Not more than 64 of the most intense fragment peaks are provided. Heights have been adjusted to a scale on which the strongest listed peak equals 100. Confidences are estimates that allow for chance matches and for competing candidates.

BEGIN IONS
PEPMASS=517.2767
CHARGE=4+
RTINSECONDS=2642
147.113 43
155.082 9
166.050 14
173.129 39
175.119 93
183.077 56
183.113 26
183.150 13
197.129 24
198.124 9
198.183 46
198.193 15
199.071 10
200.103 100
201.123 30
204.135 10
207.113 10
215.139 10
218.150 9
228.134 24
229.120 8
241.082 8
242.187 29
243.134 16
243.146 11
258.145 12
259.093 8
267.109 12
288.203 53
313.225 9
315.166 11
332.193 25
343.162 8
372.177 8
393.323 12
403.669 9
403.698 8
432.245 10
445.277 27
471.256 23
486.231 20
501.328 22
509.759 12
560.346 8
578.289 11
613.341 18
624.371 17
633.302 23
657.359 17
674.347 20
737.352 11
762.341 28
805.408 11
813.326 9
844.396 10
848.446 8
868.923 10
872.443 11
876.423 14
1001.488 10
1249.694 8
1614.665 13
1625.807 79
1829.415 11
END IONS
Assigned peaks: 175.12 = y(1)+, 242.19 = b(2)+, 313.23 = b(3)+, 372.18 = int LEE, 501.33 = y(4)+, 509.76 = y(8)++, 578.29 = y(9)++, 613.34 = y(5)-NH3+, 868.92 = y(14)-NH3++, 872.44 = y(7)-NH3+, 1001.49 = y(8)-NH3+, 1625.81 = y(13)+
Interpretation: LKAQLEEVHEQMEGLRR (probable)
PTMs: none
Elemental formula: C87H148N28O28S
Calculated monoisotopic mass: 2065.0739 Da
Error: +1.9 ppm
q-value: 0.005
Neutral mass: 2065.078 Da
Residues the ladder does not order: L1-K2, L5-V8, E10-E13, G14-R16

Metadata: The sample is from Schistosoma mansoni. Sample conditions: material: esophageal fragment; time: adult, 45 days after mouse infection. The proteins had been digested by trypsin.